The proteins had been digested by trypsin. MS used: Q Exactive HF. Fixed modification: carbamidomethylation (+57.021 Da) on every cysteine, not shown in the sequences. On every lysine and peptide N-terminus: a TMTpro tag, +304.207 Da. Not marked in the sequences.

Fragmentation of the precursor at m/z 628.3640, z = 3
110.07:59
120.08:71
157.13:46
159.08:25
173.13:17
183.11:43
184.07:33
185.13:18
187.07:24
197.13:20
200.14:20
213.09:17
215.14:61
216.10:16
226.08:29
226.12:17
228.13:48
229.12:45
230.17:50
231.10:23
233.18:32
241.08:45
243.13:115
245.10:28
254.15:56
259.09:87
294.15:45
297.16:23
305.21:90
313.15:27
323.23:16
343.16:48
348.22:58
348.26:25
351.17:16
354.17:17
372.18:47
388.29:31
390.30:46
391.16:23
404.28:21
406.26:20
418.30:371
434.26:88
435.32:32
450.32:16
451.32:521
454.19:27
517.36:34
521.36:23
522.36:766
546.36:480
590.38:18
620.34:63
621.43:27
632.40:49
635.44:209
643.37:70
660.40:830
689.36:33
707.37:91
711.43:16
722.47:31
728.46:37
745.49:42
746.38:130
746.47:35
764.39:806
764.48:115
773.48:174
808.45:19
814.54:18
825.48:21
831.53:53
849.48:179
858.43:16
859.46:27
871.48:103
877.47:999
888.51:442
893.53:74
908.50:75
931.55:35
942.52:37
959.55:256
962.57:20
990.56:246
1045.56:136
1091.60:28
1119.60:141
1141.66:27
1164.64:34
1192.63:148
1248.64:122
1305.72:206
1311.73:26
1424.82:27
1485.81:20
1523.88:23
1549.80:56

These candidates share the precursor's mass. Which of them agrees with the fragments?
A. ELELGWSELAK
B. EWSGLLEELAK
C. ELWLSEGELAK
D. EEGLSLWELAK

Select B (EWSGLLEELAK).

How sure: very strong
Assigned peaks: 877.47 -> b5, 764.39 -> b4, 522.36 -> y2, 451.32 -> y1, 990.56 -> b6, 635.44 -> y3, 849.48 -> a5, 1119.60 -> b7, 746.38 -> b4-H2O, 1248.64 -> b8, 243.13 -> internal LE, 764.48 -> y4, 707.37 -> b3, 305.21 -> tag ion, 434.26 -> b1, 259.09 -> internal EE, 893.53 -> y5, 620.34 -> b2, 215.14 -> internal LE-CO, 372.18 -> internal LEE, 157.13 -> internal LA-CO, 241.08 -> internal EE-H2O, 746.47 -> y4-H2O, 689.36 -> b3-H2O, 1091.60 -> a7, 859.46 -> b5-H2O, 231.10 -> internal EE-CO, 962.57 -> a6, 406.26 -> a1, 185.13 -> internal LA, 354.17 -> internal LEE-H2O